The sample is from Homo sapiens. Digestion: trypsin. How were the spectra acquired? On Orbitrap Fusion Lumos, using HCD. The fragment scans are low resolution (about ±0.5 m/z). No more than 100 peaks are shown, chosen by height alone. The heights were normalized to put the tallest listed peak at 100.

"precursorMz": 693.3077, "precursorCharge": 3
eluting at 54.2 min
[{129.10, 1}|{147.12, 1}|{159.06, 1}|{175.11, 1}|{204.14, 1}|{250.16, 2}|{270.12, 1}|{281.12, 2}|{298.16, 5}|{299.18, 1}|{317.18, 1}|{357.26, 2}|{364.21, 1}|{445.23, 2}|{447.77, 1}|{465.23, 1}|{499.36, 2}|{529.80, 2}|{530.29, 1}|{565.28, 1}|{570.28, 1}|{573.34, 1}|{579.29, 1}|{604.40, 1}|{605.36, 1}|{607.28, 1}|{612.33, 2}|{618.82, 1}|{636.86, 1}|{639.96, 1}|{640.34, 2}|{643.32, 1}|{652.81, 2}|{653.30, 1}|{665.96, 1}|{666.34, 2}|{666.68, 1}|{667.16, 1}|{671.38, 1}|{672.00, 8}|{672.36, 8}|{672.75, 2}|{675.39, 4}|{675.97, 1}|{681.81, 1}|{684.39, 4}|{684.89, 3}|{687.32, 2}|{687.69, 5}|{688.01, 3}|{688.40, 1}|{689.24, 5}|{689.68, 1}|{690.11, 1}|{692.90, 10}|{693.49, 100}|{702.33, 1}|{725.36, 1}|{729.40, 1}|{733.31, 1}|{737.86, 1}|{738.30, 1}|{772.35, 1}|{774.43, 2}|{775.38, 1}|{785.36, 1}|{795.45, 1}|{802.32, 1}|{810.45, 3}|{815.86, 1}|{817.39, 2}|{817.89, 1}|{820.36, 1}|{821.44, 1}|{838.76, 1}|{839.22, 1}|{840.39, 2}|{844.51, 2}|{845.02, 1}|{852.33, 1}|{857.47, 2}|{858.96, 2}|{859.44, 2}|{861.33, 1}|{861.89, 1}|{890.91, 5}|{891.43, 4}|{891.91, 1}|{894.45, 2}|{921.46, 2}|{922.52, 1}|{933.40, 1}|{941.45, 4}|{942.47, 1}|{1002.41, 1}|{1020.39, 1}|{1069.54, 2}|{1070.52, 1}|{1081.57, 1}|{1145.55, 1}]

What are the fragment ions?
147.12: y1, 357.26: y3, 604.40: y5, 675.39: y6, 774.43: y7, 921.46: y8, 529.80: y9++, 1145.55: y10, 573.34: y10++, 817.39: y14++, 890.91: y15++, 298.16: b2, 445.23: b3, 733.31: b5, 820.36: b6, 933.40: b7, 1020.39: b8, 579.29: b9++, 652.81: b10++, 702.33: b11++, 861.33: b14++, 129.10: y1-H2O, 802.32: b6-H2O, 1002.41: b8-H2O, 270.12: a2, 687.69: parent-H2O+++, 775.38: y7 iso1, 922.52: y8 iso1

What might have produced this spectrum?
C(cam)HFC(cam)QSISHM(ox)VASC(cam)PLK
Estimated probability: 0.99